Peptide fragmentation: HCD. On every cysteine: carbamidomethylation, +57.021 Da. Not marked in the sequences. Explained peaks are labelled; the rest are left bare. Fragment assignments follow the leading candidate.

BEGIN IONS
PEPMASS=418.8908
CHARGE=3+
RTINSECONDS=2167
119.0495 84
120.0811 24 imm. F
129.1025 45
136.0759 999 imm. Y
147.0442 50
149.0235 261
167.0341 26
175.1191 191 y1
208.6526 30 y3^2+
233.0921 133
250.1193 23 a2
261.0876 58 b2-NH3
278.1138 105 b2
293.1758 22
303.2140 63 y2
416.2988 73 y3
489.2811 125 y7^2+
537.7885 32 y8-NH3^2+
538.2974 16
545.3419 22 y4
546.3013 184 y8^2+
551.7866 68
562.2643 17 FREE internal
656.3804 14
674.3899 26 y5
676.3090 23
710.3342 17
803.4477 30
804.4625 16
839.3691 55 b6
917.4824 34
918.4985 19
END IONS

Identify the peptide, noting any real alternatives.
YNFREELKR (confident)

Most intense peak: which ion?
m/z 136.0759 is assigned as imm. Y, that is, the immonium ion of tyrosine.

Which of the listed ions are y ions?
y1, y2, y3, y4, y5, y7 and y8.

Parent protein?
Dimethyladenosine transferase 1, mitochondrial (TFB1M, Q8WVM0), residues 320 to 328.

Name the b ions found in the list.
b2 and b6.